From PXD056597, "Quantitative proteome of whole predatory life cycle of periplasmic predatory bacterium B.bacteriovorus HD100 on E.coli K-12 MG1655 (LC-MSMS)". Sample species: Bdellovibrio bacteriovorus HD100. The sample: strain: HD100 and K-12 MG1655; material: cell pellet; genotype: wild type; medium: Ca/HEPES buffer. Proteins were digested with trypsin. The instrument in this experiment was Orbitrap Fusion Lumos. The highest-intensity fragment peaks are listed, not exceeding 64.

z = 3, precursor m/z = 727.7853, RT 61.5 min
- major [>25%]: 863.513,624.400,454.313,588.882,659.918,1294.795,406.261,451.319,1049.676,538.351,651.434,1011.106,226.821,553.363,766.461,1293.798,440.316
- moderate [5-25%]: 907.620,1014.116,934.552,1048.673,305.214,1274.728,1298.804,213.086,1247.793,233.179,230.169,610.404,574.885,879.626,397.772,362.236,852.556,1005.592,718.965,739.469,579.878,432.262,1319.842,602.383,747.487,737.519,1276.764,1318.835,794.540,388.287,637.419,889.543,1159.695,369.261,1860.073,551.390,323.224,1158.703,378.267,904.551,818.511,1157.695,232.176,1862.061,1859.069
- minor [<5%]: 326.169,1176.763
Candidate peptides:
1. (tmtpro)-K(tmtpro)GLPTAAAPDLSK(tmtpro) (0.99)
Modifications: a TMTpro tag on the N-terminus, a TMTpro tag on K1 and a TMTpro tag on K13
Chemical formula: C80[13C]21H172N18[15N]6O27
Calculated monoisotopic mass: 2180.3350 Da
Species: Bdellovibrio bacteriovorus
Precursor neutral mass: 2180.334 Da
Fragment assignments:
451.319,y1
538.351,y2
651.434,y3
766.461,y4
863.513,y5
432.262,y5++
934.552,y6
1005.592,y7
1274.728,y10
737.519,b1
369.261,b1++
794.540,b2
397.772,b2++
907.620,b3
454.313,b3++
553.363,b5++
1176.763,b6
588.882,b6++
1247.793,b7
624.400,b7++
1318.835,b8
659.918,b8++
579.878,b6-H2O++
879.626,a3
213.086,PD internal
326.169,PDL internal
305.214,intact tag
1319.842,b8 isotope